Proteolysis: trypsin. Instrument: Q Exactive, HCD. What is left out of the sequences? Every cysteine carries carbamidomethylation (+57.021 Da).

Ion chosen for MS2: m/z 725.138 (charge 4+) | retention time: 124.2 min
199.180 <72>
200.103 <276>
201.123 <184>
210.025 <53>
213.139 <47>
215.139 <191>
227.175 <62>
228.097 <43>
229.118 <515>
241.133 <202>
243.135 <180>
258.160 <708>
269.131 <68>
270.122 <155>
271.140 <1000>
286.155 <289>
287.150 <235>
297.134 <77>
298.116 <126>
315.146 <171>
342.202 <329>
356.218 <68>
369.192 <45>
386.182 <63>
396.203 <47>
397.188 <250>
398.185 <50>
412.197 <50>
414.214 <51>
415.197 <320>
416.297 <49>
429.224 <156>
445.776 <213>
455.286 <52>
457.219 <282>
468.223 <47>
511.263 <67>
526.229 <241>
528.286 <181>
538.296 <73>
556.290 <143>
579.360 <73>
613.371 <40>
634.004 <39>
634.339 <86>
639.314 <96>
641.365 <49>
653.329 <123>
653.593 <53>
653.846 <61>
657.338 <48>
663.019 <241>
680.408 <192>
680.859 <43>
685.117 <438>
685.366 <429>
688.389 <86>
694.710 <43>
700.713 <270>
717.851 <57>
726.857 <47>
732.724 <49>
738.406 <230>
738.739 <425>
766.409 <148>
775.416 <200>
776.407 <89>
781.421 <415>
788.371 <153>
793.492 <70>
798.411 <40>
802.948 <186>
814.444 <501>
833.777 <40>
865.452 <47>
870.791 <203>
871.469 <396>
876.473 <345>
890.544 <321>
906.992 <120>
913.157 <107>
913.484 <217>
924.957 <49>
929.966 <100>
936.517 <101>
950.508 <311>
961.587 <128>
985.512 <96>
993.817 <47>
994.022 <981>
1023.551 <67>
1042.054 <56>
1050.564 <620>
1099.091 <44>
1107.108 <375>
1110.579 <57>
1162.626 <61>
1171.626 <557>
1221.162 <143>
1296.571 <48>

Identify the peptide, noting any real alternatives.
AAQWVELLSSAHQTREEAPLTYLRK (confidence 99%)

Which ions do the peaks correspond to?
- y3, 416.297
- y4, 579.360
- y5, 680.408
- y6, 793.492
- y7, 890.544
- y7²⁺, 445.776
- y8, 961.587
- y11²⁺, 688.389
- y13²⁺, 802.948
- y14²⁺, 871.469
- y15²⁺, 906.992
- y16²⁺, 950.508
- y16³⁺, 634.004
- y17²⁺, 994.022
- y17³⁺, 663.019
- y18²⁺, 1050.564
- y18³⁺, 700.713
- y19²⁺, 1107.108
- y19³⁺, 738.406
- y20²⁺, 1171.626
- y20³⁺, 781.421
- y21²⁺, 1221.162
- y21³⁺, 814.444
- y22³⁺, 876.473
- b3, 271.140
- b4, 457.219
- b5, 556.290
- b7, 798.411
- y17-NH3²⁺, 985.512
- y18-NH3²⁺, 1042.054
- y20-H2O²⁺, 1162.626
- a4, 429.224
- int. LL-CO, 199.180
- int. AQ, 200.103
- int. LS, 201.123
- int. LT, 215.139
- int. LL, 227.175
- int. VE, 229.118
- int. EL, 243.135
- int. WV-CO, 258.160
- int. WV, 286.155
- int. QW-CO, 287.150
- int. QW, 315.146
- int. VEL, 342.202
- int. ELL, 356.218
- int. AQW, 386.182
- int. WVE-H2O, 397.188
- int. QWV, 414.214
- int. WVE, 415.197
- int. VELL, 455.286
- y16³⁺ 13C, 634.339
- y19³⁺ 13C, 738.739

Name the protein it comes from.
Uncharacterized protein (LtaPh_1507700, A0A640KDV4, Leishmania tarentolae), residues 472 to 496.

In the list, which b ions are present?
b3, b4, b5 and b7.

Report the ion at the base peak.
The ion at m/z 271.140 is b3, corresponding to the first 3 residues (AAQ), charge 1+.